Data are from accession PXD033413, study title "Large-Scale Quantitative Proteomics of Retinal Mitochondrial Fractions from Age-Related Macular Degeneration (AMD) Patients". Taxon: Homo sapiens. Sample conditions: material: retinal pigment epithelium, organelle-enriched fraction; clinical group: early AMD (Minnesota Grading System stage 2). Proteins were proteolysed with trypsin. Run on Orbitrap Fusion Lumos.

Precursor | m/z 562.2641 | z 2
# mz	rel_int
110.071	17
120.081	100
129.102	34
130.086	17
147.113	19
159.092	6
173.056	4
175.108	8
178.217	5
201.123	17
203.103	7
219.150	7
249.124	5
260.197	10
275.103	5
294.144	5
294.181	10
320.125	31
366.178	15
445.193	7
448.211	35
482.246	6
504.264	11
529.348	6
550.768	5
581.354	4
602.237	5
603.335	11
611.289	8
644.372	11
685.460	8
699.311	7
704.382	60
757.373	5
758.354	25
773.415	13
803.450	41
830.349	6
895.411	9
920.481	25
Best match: DLHFEGMFK - 0.99
Monoisotopic mass: 1122.5168 Da; Precursor error: -2.8 ppm; Explained intensity: 52%; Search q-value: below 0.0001; Protein match: ER membrane protein complex subunit 3 (EMC3, Q9P0I2)
Assignments:
mz,ion
110.07,imm(H)
120.08,imm(F)
129.10,y1-H2O
130.09,y1-NH3
147.11,y1
201.12,a2
294.18,y2
366.18,b3
448.21,y7++
482.25,y4
611.29,y5
699.31,b6
758.35,y6
830.35,b7
895.41,y7
Further peaks fit a co-eluting peptide: TTFEDLIQR (2+, m/z 561.79): b2 203.10, y4 529.35, y5 644.37, y6 773.42, y7 920.48